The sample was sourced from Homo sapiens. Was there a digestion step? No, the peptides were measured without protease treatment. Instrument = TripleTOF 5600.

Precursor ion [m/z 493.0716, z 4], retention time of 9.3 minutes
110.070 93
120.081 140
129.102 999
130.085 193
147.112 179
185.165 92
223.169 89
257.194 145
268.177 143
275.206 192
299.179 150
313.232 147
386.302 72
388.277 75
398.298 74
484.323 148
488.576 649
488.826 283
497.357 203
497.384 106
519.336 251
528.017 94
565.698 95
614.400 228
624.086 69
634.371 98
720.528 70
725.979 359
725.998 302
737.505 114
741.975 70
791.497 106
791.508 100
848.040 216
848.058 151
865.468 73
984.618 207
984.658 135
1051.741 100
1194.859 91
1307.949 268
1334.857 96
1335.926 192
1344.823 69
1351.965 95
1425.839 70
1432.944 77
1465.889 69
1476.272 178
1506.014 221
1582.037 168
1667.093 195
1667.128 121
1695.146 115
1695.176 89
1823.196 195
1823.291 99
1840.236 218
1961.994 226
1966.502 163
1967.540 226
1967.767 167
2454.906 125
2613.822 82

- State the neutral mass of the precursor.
  1968.257 Da. Working: subtract the proton mass 1.00728 from the m/z, then multiply by 4.

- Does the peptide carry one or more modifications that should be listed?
  No, none to report.

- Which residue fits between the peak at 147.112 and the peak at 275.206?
  The gap is 128.094, which matches lysine (K), residue mass 128.095.

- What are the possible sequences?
  VIRKKLVRKTLDMIKK
Probability: 0.99

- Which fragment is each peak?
  y1: 147.112
y2: 275.206
y3: 388.277
y4: 519.336
y5: 634.371
y11: 1344.823
y15+++: 624.086
b4: 497.357
b5++: 313.232
b11: 1335.926
b12++: 725.979
b12+++: 484.323
b13: 1582.037
b13++: 791.508
b13+++: 528.017
b14: 1695.146
b14++: 848.040
b14+++: 565.698
b15: 1823.196
y1-H2O: 129.102
y1-NH3: 130.085
y2-H2O: 257.194
b6-H2O: 720.528
b12-H2O: 1432.944
a2: 185.165
a11: 1307.949
a14: 1667.093
parent-H2O++++: 488.576
parent-NH3++++: 488.826

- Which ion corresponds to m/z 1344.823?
  The ion y11 gives the peak at m/z 1344.823; it corresponds to the last 11 residues (LVRKTLDMIKK), charge 1+.

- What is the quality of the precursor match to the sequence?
  m/z (calc) = 493.0762; error = -9.4 ppm.

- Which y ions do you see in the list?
  y1, y2, y3, y4, y5, y11 and y15.

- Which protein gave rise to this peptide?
  Endoplasmin (HSP90B1, P14625), residues 459 to 474.